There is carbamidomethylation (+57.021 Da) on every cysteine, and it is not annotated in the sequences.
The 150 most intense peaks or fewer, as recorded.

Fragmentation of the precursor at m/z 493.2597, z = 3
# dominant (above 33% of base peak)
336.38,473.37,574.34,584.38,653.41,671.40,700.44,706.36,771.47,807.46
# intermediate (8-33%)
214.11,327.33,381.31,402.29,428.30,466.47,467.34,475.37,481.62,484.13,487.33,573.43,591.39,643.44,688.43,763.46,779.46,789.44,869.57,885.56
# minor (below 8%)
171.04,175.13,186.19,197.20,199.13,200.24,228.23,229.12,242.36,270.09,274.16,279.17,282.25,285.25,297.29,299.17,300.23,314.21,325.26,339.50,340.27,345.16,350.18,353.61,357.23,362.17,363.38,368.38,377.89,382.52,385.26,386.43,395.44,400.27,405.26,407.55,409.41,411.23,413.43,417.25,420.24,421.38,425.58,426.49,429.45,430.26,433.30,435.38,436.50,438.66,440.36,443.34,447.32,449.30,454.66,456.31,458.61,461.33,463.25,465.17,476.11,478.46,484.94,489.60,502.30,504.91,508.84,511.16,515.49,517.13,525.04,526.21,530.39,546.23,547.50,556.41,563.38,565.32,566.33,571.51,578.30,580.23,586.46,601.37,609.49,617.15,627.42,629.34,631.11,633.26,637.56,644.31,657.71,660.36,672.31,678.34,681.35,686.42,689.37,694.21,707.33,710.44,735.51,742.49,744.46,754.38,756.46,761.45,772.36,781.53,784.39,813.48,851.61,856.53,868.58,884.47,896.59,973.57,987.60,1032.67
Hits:
* KLDAYDTPTAQVR - confident
Mods: none
Chemical formula: C64H104N18O22
Calculated monoisotopic mass: 1476.7573 Da
Mass error: +0.0 ppm
Share of listed intensity explained: 43%
Backbone bonds with an ion: 9 of 12
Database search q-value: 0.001
Precursor neutral mass: 1476.757 Da
Residues whose order the peaks leave open: K1-D3, Q11-V12
Assignments: y1 (175.13), y6-H2O(2+) (327.33), y6(2+) (336.38), b3 (357.23), y3 (402.29), b4 (428.30), b4 13C (429.45), y4 (473.37), p-H2O(3+) (487.33), b5-H2O (573.43), y5 (574.34), b5 (591.39), b12-H2O(2+) (643.44), y6 (671.40), y6 13C (672.31), b6-H2O (688.43), b6 (706.36), b6 13C (707.33), a7 (779.46), b7-H2O (789.44), b7 (807.46)

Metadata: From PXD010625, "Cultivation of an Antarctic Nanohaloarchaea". Recorded for this sample: run type: fraction series; organism: Candidatus Nanohaloarchaeum antarcticus with Halorubrum lacusprofundi (enrichment co-culture); material: cells (whole cell protein extract); extract: SDS-PAGE gel slice, in-gel trypsin digest; fraction: gel slice 175-315 kDa. enzyme=trypsin. Which instrument? Orbitrap Fusion Lumos. Fragment m/z values are accurate only to about 0.5.